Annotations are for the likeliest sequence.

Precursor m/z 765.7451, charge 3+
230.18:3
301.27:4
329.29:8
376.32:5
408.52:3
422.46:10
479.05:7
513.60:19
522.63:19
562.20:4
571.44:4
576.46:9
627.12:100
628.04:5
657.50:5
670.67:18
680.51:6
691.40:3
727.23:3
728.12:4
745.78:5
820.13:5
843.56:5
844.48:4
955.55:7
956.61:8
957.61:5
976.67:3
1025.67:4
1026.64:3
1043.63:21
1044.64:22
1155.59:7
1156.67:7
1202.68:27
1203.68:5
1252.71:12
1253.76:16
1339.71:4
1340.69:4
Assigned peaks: 376.32 [y3], 1155.59 [y10], 1252.71 [y11], 627.12 [y11^2+], 1339.71 [y12], 670.67 [y12^2+], 680.51 [b4], 843.56 [b5], 422.46 [b5^2+], 956.61 [b6], 479.05 [b6^2+], 1043.63 [b7], 522.63 [b7^2+], 1025.67 [b7-H2O], 513.60 [b7-H2O^2+], 957.61 [b6 isotope], 1156.67 [y10 isotope]
Candidate: [TMT6plex]-HTVLYISPPPEDLLDNSR, fairly high
Chemical formula: C100[13C]4H164N25[15N]O32 | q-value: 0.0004 | Stretches of unproven order: H1-L4, P9-D15, N16-R18

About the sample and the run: The sample was obtained from Homo sapiens. Sample details: run type: fraction series; strain: Jurkat; material: cells; health: T-cell acute lymphoblastic leukemia cell line; time: 4 hours; tmt channels: vehicle (DMSO) x3, ALV1 1 µM, ALV2 1 µM; fraction: 22. Digestion of the proteins employed trypsin. The fragmentation method was CID, and the measurements were made on Orbitrap Fusion Lumos. Expect fragment mass errors of up to 0.5 m/z.